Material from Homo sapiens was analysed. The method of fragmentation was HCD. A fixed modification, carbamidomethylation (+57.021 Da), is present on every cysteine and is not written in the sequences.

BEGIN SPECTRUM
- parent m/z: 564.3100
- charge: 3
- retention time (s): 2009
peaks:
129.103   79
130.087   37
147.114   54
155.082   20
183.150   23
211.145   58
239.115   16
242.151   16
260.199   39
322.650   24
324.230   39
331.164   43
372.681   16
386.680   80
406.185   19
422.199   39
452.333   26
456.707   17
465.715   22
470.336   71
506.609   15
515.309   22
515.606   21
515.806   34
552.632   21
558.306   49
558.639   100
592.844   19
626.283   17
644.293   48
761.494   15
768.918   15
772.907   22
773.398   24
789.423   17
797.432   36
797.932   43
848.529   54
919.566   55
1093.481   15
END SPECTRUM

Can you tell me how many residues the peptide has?
15 amino acid residues.

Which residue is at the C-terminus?
K = lysine.

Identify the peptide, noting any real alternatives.
PGNHTHQASYKPLLK [firm, 99%]

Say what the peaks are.
y1-H2O: 129.103
y1-NH3: 130.087
y1: 147.114
b2: 155.082
int. PL-CO: 183.150
int. PL: 211.145
int. HT: 239.115
y2: 260.199
b6 2+: 322.650
int. PLL: 324.230
b7 2+: 386.680
b4: 406.185
b8 2+: 422.199
b9-H2O 2+: 456.707
b9 2+: 465.715
y4: 470.336
y9-H2O 2+: 515.309
y9-NH3 2+: 515.806
precursor-H2O 3+: 558.306
precursor-NH3 3+: 558.639
y10 2+: 592.844
b6-H2O: 626.283
b6: 644.293
y6: 761.494
y13 2+: 768.918
b14 2+: 772.907
y14 2+: 797.432
y14 2+ M+1: 797.932
y7: 848.529
y8: 919.566
b10: 1093.481

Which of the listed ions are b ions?
b2, b4, b6, b7, b8, b9, b10 and b14.

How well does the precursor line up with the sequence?
The deviation from the calculated m/z of 564.3056 is +7.7 ppm.

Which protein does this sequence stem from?
Sec1 family domain-containing protein 2 (SCFD2, Q8WU76), residues 563 to 577.

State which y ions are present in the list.
y1, y2, y4, y6, y7, y8, y10, y13 and y14.